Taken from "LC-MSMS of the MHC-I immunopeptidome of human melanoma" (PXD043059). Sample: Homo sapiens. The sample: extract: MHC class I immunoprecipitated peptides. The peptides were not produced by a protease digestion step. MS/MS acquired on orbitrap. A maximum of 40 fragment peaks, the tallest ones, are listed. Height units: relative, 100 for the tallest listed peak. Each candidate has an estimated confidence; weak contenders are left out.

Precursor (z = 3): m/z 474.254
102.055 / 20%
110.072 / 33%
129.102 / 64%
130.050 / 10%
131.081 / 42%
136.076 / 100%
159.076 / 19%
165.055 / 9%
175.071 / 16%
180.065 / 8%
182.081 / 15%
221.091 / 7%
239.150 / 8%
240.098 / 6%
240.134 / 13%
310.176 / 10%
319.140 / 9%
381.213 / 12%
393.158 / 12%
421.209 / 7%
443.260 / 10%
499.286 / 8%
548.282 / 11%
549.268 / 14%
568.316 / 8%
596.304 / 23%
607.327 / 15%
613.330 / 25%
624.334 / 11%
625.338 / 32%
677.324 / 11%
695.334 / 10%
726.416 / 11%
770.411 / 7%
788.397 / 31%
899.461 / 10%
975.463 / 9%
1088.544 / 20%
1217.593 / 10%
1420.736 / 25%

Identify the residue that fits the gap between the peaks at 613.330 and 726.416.
The peaks are 113.086 apart, matching leucine or isoleucine (L/I) with residue mass 113.084.

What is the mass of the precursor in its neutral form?
First m/z − 1.00728, then × 3: 1419.740 Da.

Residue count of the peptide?
Length: 11 residues.

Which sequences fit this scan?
{"KQLENLEQQKY": "99%"}

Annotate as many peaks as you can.
136.076 [immonium Y], 1420.736 [prec+], 613.330 [b(5)+], 596.304 [b(5)-NH3+], 102.055 [immonium E], 182.081 [y(1)+], 549.268 [y(4)-NH3+], 240.134 [b(2)-NH3+], 726.416 [b(6)+], 548.282 [y(4)-H2O+], 677.324 [y(5)-H2O+], 310.176 [y(2)+], 695.334 [y(5)+], 239.150 [b(2)-H2O+], 499.286 [b(4)+], 421.209 [y(3)-NH3+]